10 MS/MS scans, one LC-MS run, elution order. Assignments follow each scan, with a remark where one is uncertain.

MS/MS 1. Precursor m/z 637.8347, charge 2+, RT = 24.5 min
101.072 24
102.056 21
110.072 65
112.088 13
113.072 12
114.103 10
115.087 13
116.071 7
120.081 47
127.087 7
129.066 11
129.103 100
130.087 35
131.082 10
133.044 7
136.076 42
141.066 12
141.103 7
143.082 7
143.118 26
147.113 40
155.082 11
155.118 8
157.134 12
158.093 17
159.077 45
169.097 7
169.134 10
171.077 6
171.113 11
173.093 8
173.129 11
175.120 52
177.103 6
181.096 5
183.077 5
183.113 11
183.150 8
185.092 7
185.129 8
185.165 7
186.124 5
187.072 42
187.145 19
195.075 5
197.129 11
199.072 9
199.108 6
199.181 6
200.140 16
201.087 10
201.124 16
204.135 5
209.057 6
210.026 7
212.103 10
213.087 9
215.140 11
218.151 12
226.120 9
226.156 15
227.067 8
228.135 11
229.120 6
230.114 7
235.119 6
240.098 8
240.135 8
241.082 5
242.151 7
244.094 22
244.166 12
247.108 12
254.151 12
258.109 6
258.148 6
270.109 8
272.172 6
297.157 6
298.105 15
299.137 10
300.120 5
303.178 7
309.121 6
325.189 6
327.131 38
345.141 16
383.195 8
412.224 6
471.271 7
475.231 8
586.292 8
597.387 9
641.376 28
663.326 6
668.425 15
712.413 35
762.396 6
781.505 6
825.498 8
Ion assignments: {"147.113": "y1 +K", "204.135": "y2 +G", "186.124": "b2 +KG", "471.271": "b4 +ER", "641.376": "b6 +GL", "129.103": "y1-H2O", "130.087": "y1-NH3", "169.097": "b2-NH3", "297.157": "b3-H2O", "102.056": "immonium E", "112.088": "immonium R-NH3"}
Candidates:
1. KGERGLP[Oxidation]GM[Oxidation]P[Oxidation]GK 0.40
2. other 0.60

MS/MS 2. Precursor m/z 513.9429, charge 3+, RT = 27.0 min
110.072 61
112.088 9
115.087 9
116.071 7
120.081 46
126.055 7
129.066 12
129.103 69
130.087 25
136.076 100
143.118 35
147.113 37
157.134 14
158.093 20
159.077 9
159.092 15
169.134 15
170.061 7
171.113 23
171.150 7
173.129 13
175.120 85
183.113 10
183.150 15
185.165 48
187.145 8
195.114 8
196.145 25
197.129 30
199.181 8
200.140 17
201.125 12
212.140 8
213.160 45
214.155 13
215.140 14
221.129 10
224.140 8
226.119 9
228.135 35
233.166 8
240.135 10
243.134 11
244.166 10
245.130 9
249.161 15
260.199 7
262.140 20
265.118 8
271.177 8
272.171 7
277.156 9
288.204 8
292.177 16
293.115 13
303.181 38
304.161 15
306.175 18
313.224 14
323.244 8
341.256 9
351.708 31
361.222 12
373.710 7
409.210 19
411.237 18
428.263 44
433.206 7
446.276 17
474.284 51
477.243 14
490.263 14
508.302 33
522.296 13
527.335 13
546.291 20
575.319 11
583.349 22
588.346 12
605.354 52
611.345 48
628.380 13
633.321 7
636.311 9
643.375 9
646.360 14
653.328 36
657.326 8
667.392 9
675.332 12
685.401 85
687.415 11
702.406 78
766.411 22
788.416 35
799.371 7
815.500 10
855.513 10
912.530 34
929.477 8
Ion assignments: {"175.120": "y1 +R", "361.222": "y3 +VS", "490.263": "y4 +E", "653.328": "y5 +Y", "766.411": "y6 +L", "929.477": "y7 +Y", "474.284": "b4", "611.345": "b5 +H", "306.175": "b5 2+", "158.093": "y1-NH3", "583.349": "a5", "110.072": "immonium H", "112.088": "immonium R-NH3", "120.081": "immonium F", "136.076": "immonium Y"}
Candidates:
1. RFIGHYLYEVSR 0.99
PTMs: none | Theoretical neutral mass: 1538.7994 Da | Share of listed intensity explained: 26% | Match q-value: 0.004

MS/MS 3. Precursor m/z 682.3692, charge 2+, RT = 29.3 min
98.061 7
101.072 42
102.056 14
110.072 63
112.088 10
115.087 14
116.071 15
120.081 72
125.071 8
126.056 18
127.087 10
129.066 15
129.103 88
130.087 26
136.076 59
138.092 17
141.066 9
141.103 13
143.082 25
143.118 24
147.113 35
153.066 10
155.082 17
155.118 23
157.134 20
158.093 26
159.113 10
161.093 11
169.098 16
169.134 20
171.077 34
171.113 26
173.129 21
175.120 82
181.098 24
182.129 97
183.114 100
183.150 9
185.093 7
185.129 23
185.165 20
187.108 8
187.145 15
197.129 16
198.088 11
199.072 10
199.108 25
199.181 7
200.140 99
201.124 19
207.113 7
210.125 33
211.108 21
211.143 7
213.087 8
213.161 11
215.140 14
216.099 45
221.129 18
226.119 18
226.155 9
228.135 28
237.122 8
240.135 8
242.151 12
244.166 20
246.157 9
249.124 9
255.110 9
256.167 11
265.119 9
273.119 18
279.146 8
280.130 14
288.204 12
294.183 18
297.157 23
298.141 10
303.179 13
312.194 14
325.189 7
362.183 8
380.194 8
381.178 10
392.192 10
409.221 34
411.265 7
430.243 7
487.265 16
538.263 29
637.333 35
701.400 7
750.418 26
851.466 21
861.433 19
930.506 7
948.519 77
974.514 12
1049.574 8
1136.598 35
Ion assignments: {"175.120": "y1 +R", "246.157": "y2 +A", "409.221": "y3 +Y", "538.263": "y4 +E", "637.333": "y5 +V", "750.418": "y6 +L", "851.466": "y7 +T", "948.519": "y8 +P", "1049.574": "y9 +T", "1136.598": "y10 +S", "228.135": "b2 +QV", "158.093": "y1-NH3", "392.192": "y3-NH3", "930.506": "y8-H2O", "210.125": "b2-H2O", "211.108": "b2-NH3", "297.157": "b3-H2O", "298.141": "b3-NH3", "101.072": "a1", "200.140": "a2", "294.183": "int(PTL-H2O)", "312.194": "int(PTL)", "411.265": "int(PTLV)", "102.056": "immonium E", "112.088": "immonium R-NH3", "136.076": "immonium Y"}
Candidates:
1. QVSTPTLVEYAR 0.99
PTMs: none | Theoretical neutral mass: 1362.7143 Da | Share of listed intensity explained: 35% | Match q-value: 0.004

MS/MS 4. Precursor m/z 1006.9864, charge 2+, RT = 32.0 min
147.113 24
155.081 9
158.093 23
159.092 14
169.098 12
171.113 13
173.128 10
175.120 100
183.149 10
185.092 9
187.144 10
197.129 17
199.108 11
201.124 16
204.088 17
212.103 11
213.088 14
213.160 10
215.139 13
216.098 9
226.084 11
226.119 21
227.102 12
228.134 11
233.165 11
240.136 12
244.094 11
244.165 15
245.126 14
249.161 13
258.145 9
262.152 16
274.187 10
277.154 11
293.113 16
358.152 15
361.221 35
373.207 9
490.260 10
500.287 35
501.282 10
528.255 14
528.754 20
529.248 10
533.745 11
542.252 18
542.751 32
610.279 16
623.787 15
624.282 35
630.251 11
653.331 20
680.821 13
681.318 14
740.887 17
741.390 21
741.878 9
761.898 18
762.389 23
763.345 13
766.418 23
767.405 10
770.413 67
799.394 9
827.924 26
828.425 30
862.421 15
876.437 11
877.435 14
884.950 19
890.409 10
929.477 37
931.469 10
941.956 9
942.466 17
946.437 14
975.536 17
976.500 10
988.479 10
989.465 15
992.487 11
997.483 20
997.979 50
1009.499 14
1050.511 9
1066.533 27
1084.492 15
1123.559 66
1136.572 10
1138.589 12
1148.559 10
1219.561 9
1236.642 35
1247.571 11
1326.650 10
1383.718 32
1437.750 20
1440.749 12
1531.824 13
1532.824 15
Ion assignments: {"175.120": "y1 +R", "262.152": "y2 +S", "361.221": "y3 +V", "490.260": "y4 +E", "653.331": "y5 +Y", "766.418": "y6 +L", "929.477": "y7 +Y", "1066.533": "y8 +H", "1123.559": "y9 +G", "1236.642": "y10 +I", "1383.718": "y11 +F", "770.413": "y12 2+ +R", "827.924": "y13 2+ +D", "942.466": "y15 2+ +NN[Deamidated]", "244.094": "b2 +EN", "630.251": "b5 +N[Deamidated]DR", "890.409": "b7 +FI", "1084.492": "b9 +GH", "542.751": "b9 2+", "624.282": "b10 2+ +Y", "680.821": "b11 2+ +L", "158.093": "y1-NH3", "245.126": "y2-NH3", "761.898": "y12-NH3 2+", "876.437": "y14-H2O 2+", "226.084": "b2-H2O", "533.745": "b9-H2O 2+", "216.098": "a2", "997.979": "prec-H2O 2+", "171.113": "int(IG)", "249.161": "int(YL-CO)", "277.154": "int(YL)", "293.113": "int(YE)", "358.152": "int(GHY)", "681.318": "b11 2+ isotope", "828.425": "y13 2+ isotope"}
Candidates:
1. ENN[Deamidated]DRFIGHYLYEVSR 0.95
PTMs: deamidation on N3 | Theoretical neutral mass: 2011.9388 Da | Share of listed intensity explained: 51% | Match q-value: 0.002

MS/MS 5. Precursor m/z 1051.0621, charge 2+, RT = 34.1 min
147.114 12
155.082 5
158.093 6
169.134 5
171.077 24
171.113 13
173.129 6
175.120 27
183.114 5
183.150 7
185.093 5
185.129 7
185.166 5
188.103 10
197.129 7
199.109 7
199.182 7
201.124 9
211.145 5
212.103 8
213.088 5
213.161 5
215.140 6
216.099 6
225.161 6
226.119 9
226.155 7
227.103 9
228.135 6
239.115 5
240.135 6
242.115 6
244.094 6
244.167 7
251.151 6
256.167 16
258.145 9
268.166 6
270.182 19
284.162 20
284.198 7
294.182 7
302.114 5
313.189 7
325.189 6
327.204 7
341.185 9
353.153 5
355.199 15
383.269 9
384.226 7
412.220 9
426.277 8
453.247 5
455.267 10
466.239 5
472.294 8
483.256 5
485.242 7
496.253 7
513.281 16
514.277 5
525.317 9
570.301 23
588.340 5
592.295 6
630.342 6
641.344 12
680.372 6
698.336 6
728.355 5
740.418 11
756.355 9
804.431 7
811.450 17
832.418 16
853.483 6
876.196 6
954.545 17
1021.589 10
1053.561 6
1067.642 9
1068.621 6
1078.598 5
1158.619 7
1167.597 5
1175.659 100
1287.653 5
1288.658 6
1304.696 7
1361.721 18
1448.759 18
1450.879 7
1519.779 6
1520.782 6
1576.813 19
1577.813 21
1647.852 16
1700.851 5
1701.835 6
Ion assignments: {"175.120": "y1 +R", "513.281": "y5", "570.301": "y6 +G", "641.344": "y7 +A", "811.450": "y9 +GL", "1021.589": "y11 +PL", "1078.598": "y12 +G", "1175.659": "y13 +P", "588.340": "y13 2+", "1304.696": "y14 +E", "1361.721": "y15 +G", "1448.759": "y16 +S", "1519.779": "y17 +A", "1576.813": "y18 +G", "1647.852": "y19 +A", "171.113": "b2 +GL", "284.162": "b3 +P[Oxidation]", "341.185": "b4 +G", "158.093": "y1-NH3", "496.253": "y5-NH3", "1158.619": "y13-NH3", "256.167": "a3", "313.189": "a4", "216.099": "int(GAS)", "226.119": "int(AGP)", "242.115": "int(P[Oxidation]GA)", "268.166": "int(GPL)", "284.198": "int(LGL)", "325.189": "int(GPLG)", "355.199": "int(P[Oxidation]GIA)", "412.220": "int(P[Oxidation]GIAG)", "483.256": "int(P[Oxidation]GIAGA)", "1520.782": "y17 isotope", "1577.813": "y18 isotope"}
Candidates:
1. GLP[Oxidation]GIAGASGEPGPLGLAGPP[Oxidation]GAR 0.70
2. other 0.30

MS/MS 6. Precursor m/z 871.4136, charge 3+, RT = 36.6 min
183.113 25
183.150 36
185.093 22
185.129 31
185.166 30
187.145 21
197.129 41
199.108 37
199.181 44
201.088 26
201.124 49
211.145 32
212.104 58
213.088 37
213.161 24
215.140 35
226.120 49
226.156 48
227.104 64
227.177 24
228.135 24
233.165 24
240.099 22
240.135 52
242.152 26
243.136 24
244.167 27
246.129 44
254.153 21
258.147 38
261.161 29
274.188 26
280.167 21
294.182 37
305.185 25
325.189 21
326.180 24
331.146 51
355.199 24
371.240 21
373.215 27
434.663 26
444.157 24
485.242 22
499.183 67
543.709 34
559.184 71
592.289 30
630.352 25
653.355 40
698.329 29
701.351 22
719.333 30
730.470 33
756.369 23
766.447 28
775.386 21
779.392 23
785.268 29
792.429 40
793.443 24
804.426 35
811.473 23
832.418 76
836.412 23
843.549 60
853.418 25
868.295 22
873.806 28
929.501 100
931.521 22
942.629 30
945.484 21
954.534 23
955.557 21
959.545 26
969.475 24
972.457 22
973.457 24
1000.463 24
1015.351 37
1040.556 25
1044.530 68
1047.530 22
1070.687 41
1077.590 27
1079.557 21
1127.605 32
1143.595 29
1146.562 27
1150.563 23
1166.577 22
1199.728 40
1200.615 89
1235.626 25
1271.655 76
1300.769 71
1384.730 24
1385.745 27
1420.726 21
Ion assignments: {"274.188": "y2 +VR", "653.355": "y5 +NQH", "929.501": "y7 +YL", "1044.530": "y8 +D", "1143.595": "y9 +V", "1200.615": "y10 +G", "1271.655": "y11 +A", "1384.730": "y12 +L", "444.157": "b4", "559.184": "b5 +D"}
Candidates:
1. PAC[Carbamidomethyl]DDPETEAAALAGVDYLNQHVR 0.99
PTMs: carbamidomethylation on C3 | Theoretical neutral mass: 2611.1973 Da | Share of listed intensity explained: 16% | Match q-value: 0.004

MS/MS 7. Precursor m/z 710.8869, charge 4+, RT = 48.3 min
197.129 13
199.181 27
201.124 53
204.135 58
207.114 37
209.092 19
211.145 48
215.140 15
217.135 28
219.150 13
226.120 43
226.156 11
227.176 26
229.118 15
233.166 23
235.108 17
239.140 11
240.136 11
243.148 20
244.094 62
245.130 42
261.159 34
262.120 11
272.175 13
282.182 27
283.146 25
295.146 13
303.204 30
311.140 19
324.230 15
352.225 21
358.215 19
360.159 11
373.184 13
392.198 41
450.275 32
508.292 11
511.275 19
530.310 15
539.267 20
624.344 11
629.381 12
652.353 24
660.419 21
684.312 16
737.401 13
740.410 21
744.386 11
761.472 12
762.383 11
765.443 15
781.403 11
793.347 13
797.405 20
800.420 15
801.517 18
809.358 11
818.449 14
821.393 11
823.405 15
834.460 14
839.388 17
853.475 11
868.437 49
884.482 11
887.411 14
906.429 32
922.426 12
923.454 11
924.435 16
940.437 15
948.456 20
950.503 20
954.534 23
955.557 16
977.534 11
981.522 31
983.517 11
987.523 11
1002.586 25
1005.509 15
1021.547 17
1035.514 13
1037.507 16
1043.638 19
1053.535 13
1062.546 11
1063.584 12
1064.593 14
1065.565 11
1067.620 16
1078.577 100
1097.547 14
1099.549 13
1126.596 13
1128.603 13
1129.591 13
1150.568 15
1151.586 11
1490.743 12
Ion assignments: {"204.135": "y2 +GK", "303.204": "y3 +V", "450.275": "y4 +F", "282.182": "y5 2+ +L", "660.419": "y6 +P", "977.534": "y9 +TDT", "800.420": "y14 2+", "201.124": "b2 +LS", "834.460": "b7", "981.522": "b8 +F", "1128.603": "b9 +F"}
Candidates:
1. LSFNKPFFFLIIDH[Carbamidomethyl]STDTPLFVGK 0.30
2. LSFNKPFFFLIID[Carbamidomethyl]HSTDTPLFVGK 0.05
3. other 0.65
Same sequence; the site is what is uncertain.

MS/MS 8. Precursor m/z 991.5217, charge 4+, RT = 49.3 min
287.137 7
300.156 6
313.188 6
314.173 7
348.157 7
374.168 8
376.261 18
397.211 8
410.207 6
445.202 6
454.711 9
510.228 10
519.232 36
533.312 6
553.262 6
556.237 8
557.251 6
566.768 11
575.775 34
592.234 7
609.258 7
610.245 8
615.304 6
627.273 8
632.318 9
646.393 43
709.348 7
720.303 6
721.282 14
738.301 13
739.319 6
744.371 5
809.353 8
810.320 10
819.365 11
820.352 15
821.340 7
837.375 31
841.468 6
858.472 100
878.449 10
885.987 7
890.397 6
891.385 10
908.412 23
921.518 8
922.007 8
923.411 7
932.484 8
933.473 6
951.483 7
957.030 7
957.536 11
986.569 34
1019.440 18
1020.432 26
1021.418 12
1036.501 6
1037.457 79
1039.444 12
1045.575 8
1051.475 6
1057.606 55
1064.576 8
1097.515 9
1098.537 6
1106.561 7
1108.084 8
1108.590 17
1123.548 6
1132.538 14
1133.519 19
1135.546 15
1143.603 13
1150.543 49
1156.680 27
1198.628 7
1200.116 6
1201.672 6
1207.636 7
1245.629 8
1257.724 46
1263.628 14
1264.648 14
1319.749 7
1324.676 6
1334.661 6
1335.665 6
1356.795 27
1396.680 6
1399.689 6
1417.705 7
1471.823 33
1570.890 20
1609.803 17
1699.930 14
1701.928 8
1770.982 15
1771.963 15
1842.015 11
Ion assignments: {"533.312": "y5", "646.393": "y6 +L", "858.472": "y8 +PD", "986.569": "y9 +K", "1057.606": "y10 +A", "1156.680": "y11 +V", "1257.724": "y12 +T", "1356.795": "y13 +V", "1471.823": "y14 +D", "1570.890": "y15 +V", "1699.930": "y16 +E", "1770.982": "y17 +A", "885.987": "y17 2+", "1842.015": "y18 +A", "921.518": "y18 2+", "957.030": "y19 2+ +A", "1064.576": "y21 2+ +SQ", "1108.084": "y22 2+ +S", "1143.603": "y23 2+ +A", "1207.636": "y24 2+ +Q", "1245.629": "y36 3+", "609.258": "b5", "738.301": "b6 +E", "837.375": "b7 +V", "908.412": "b8 +A", "454.711": "b8 2+", "1037.457": "b9 +E", "519.232": "b9 2+", "1150.543": "b10 +L", "575.775": "b10 2+", "1263.628": "b11 +L", "632.318": "b11 2+", "1334.661": "b12 +A", "841.468": "y16-H2O 2+", "1198.628": "y24-H2O 2+", "592.234": "b5-NH3", "720.303": "b6-H2O", "721.282": "b6-NH3", "819.365": "b7-H2O", "820.352": "b7-NH3", "890.397": "b8-H2O", "891.385": "b8-NH3", "1019.440": "b9-H2O", "1020.432": "b9-NH3", "510.228": "b9-H2O 2+", "1132.538": "b10-H2O", "1133.519": "b10-NH3", "566.768": "b10-H2O 2+", "1417.705": "b13-H2O", "709.348": "b13-H2O 2+", "1123.548": "b22-NH3 2+", "287.137": "int(QAS)", "300.156": "int(EVA)", "313.188": "int(LQA)", "314.173": "int(AEL)", "374.168": "int(QASS)", "957.536": "y19 2+ isotope", "1108.590": "y22 2+ isotope", "1335.665": "b12 isotope"}
Candidates:
1. QVHDEEVAELLATLQASSQAAAEVDVTVAKPDLSSALR selected as M+1 0.98
PTMs: none | Theoretical neutral mass: 3961.0280 Da | Share of listed intensity explained: 76% | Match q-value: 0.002

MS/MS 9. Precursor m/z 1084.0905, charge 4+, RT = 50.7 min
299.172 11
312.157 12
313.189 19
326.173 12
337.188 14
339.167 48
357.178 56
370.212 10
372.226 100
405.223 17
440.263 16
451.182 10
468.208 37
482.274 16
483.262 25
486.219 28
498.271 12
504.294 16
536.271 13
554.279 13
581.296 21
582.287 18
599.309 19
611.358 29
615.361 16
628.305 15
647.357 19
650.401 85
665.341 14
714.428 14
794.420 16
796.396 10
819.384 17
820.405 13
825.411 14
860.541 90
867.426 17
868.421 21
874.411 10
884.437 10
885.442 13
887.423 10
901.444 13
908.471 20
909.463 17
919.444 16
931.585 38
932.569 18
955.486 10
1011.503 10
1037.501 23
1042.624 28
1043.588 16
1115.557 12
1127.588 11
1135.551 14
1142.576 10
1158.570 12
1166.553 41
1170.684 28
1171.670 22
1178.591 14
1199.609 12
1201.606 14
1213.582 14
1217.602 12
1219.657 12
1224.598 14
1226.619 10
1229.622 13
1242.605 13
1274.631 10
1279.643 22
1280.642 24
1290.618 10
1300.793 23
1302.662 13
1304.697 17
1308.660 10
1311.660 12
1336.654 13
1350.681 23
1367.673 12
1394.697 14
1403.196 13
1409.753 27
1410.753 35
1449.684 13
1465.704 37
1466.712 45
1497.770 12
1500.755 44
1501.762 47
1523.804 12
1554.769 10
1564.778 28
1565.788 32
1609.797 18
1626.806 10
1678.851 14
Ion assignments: {"440.263": "y4", "650.401": "y6 +PL", "860.541": "y8 +PL", "931.585": "y9 +A", "1300.793": "y12 +LQQ", "554.279": "b10 2+", "1115.557": "b20 2+", "1466.712": "b26 2+", "1042.624": "y10-NH3", "1170.684": "y11-NH3", "582.287": "b5-H2O"}
Candidates:
1. EKDLNTFSATDLKDLSSHQVNEFLAQVLQQAPLPLGHVK selected as M+2 0.35
2. EKDLNTFSATDLKDLSSHQVN[Deamidated]EFLAQVLQQAPLPLGHVK selected as M+1 0.20
3. other 0.45
A deamidated peptide is hard to tell from a heavier isotope of the unmodified one.

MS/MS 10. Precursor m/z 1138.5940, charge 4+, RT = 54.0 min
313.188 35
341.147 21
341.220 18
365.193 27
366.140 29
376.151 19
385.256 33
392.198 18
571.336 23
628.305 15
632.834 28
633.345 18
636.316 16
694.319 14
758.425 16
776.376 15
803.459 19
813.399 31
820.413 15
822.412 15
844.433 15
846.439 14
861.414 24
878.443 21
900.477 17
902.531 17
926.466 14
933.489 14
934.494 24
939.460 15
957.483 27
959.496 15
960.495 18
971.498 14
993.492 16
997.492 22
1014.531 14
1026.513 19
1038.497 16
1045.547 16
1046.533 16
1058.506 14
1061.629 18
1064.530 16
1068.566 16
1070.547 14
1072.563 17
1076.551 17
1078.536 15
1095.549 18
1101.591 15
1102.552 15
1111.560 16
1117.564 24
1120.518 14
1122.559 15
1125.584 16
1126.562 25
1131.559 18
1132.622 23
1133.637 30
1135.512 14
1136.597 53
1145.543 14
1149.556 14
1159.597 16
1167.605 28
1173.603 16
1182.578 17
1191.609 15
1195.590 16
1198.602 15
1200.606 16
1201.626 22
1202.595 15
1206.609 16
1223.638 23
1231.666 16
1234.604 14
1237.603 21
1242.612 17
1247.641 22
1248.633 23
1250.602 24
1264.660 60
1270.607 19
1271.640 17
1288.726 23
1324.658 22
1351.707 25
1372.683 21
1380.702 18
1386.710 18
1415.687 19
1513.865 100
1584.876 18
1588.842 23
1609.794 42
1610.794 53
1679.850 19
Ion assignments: {"957.483": "y8", "1070.547": "y9 +I", "1167.605": "y10 +P", "1264.660": "y11 +P", "632.834": "y11 2+", "1351.707": "y12 +S", "960.495": "y25 3+", "365.193": "b3 +INH", "636.316": "b6 +VGD", "628.305": "b11 2+", "939.460": "b17 2+", "1117.564": "b20 2+ +LQD", "1095.549": "b29 3+", "1247.641": "y11-NH3", "1206.609": "y21-H2O 2+", "861.414": "b8-H2O"}
Candidates:
1. INHVGDWGTQFGMLIAHLQDKFPDYLTVSPPIGDLQSFYK selected as M+3 0.85
2. other 0.15
PTMs: none | Theoretical neutral mass: 4547.2624 Da | Share of listed intensity explained: 18%

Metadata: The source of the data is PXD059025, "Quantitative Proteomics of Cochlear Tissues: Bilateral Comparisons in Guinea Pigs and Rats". The study covers Rattus norvegicus and Cavia porcellus. Experimental condition: run type: fraction series; material: cochlea (whole tissue); health: healthy; extract: SDS-PAGE in-gel trypsin digest; fraction: gel slice 4. Cleavage enzyme: trypsin. Acquisition: HCD on Q Exactive.